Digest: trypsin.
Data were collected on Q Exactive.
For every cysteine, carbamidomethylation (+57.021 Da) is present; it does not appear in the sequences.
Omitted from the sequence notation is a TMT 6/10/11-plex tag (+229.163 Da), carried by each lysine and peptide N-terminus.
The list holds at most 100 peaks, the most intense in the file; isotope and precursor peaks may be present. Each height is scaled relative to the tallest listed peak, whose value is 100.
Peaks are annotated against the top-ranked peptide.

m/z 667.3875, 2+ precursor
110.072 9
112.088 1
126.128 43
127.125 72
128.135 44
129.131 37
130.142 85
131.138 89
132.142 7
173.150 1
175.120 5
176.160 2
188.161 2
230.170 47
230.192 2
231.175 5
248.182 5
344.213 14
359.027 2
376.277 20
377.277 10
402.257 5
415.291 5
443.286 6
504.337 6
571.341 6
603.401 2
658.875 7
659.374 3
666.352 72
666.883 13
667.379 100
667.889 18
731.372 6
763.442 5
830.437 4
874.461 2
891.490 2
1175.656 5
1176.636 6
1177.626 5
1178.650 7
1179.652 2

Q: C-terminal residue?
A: Lysine [K].

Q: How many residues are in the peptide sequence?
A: Peptide length = 7 residues.

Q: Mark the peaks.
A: 376.277 (y1 +K); 504.337 (y2 +Q); 603.401 (y3 +V); 763.442 (y4 +C); 891.490 (y5 +Q); 344.213 (b1 +N); 443.286 (b2 +V); 571.341 (b3 +Q); 731.372 (b4 +C); 830.437 (b5 +V); 874.461 (y5-NH3); 415.291 (a2); 658.875 (parent-NH3++); 230.170 (whole tag); 126.128 (reporter ion); 127.125 (reporter ion); 128.135 (reporter ion); 129.131 (reporter ion); 130.142 (reporter ion); 131.138 (reporter ion); 132.142 (reporter ion iso1); 231.175 (whole tag iso1); 377.277 (y1 iso1); 659.374 (parent-NH3++ iso1)

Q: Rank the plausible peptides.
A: {"NVQCVQK": "99%"}